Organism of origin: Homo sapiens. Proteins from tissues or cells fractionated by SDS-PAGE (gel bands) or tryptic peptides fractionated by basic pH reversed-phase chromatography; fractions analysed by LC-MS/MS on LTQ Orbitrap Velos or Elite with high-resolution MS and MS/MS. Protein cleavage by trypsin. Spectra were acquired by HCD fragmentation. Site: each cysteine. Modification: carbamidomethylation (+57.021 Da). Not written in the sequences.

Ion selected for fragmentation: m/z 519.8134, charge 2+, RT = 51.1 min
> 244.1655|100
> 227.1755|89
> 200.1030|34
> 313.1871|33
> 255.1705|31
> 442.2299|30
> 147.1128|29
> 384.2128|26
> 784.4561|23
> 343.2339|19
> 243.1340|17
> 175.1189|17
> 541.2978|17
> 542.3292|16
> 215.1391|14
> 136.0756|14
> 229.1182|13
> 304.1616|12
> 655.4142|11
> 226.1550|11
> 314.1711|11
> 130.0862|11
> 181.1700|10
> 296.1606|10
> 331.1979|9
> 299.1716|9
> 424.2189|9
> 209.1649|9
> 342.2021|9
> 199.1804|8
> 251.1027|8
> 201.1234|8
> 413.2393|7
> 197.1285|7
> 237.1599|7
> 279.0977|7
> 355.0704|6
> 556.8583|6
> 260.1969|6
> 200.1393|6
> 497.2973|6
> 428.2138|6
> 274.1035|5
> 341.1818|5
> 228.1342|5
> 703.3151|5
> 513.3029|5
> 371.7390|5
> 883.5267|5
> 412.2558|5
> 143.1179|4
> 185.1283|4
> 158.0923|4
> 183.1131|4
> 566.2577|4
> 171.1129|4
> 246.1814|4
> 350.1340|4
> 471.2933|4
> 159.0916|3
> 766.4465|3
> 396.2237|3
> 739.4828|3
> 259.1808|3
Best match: [Acetyl]-LVEIAQVPK, probability 99%
Modified residues: acetylation on the N-terminus; Formula: C48H83N11O14; Error: +0.1 ppm; Explained intensity: 75%; Stretches of unproven order: none
Peak assignments: y_1 (147.1128) | y_2 (244.1655) | y_3 (343.2339) | y_4 (471.2933) | y_5 (542.3292) | y_6 (655.4142) | y_7 (784.4561) | y_8 (883.5267) | b_2 (255.1705) | b_3 (384.2128) | b_4 (497.2973) | y_1-NH3 (130.0862) | y_2-H2O (226.1550) | y_7-H2O (766.4465) | b_2-H2O (237.1599) | a_2 (227.1755) | internal-IA (185.1283) | internal-VP (197.1285) | internal-AQ (200.1030) | internal-QV-CO (200.1393) | internal-VE-CO (201.1234) | internal-EI-CO (215.1391) | internal-QV (228.1342) | internal-VE (229.1182) | internal-EI (243.1340) | internal-EIA-H2O (296.1606) | internal-AQV (299.1716) | internal-IAQ (313.1871) | internal-EIA (314.1711) | internal-VEI (342.2021) | internal-AQVP (396.2237) | internal-IAQV (412.2558) | internal-VEIA (413.2393) | internal-EIAQ (442.2299)